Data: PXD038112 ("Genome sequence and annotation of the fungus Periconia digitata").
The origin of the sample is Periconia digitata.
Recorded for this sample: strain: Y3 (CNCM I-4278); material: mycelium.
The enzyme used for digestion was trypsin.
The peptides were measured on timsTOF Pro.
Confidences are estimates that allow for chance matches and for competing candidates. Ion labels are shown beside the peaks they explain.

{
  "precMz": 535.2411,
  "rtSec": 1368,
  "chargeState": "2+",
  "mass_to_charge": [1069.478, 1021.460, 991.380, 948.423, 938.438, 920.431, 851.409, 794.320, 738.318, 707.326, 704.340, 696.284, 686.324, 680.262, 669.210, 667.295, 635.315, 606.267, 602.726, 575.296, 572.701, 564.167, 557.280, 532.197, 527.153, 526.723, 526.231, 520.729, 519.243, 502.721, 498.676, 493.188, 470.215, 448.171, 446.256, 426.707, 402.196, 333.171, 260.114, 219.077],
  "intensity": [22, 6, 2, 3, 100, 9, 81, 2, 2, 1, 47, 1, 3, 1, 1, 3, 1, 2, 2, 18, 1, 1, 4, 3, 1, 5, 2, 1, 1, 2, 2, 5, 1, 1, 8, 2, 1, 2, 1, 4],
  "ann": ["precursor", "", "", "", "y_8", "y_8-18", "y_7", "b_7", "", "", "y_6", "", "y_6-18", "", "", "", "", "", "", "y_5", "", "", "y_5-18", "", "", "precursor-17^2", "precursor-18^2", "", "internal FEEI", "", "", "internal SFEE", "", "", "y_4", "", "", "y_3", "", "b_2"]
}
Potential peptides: {"MSFEEIGEK": "99%"}
Mods: none | Calculated mass: 1068.4798 Da | Precursor mass error: -11.3 ppm | Explained intensity: 88% | Cleavages seen: 7 of 8 | Order taken from the database: E8-K9